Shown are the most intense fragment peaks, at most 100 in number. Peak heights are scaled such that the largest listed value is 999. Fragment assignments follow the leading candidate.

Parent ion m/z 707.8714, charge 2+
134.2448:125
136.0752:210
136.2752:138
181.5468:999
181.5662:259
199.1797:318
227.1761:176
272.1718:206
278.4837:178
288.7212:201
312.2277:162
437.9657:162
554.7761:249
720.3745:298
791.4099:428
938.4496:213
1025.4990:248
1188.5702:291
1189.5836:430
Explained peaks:
Y immonium	136.0752
a2	199.1797
b2	227.1761
y2	272.1718
y6	720.3745
y7	791.4099
y9	1025.4990
y10	1188.5702
Possible sequences:
  LIYSFAGEYVPR, probability 90%
PTMs: none
Calculated mass: 1413.7293 Da
Precursor error: -0.7 ppm
Bonds covered: 5 of 11
Protein: Tyrosine-protein phosphatase non-receptor type substrate 1 (Sirpa, P97797)
Observed mass: 1413.728 Da
Cleavage: one end was not made by the enzyme
Order taken from the database: S4-F5, G7-V10, P11-R12

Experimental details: The sample derives from Mus musculus. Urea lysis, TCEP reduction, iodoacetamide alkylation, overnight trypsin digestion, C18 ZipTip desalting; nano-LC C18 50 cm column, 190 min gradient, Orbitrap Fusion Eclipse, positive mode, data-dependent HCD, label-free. Recorded for this sample: strain: immortalized bone-marrow-derived macrophages (iBMDM); material: cells; genotype: AOAH knockout; treatment: Pam3CSK4 priming then transfected Kdo2-lipid A (double stimulation); time: 6 h priming then 24 h transfection. Proteins were digested with trypsin. Tandem mass spectra were obtained by HCD.